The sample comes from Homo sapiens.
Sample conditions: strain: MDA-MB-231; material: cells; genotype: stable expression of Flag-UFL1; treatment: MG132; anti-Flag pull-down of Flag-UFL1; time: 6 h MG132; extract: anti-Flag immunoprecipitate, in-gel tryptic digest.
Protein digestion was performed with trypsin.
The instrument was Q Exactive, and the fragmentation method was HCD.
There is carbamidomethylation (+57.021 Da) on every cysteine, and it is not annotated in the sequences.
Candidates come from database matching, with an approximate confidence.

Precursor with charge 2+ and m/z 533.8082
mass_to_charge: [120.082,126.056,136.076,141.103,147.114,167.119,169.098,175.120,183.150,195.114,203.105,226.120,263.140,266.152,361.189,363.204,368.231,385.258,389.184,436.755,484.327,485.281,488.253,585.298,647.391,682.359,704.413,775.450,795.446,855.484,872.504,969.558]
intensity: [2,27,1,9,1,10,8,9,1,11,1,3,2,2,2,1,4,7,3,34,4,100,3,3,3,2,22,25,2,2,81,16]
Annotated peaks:
| m/z | ion |
|---|---|
| 175.120 | y1 |
| 385.258 | y3 |
| 203.105 | b2 |
| 682.359 | b6 |
| 795.446 | b7 |
| 368.231 | y3-NH3 |
Match: TTPVWPIPR
Confidence: more likely than not, 80%
Runners-up: something unlisted (less likely, 20%)
Measured neutral mass: 1065.602 Da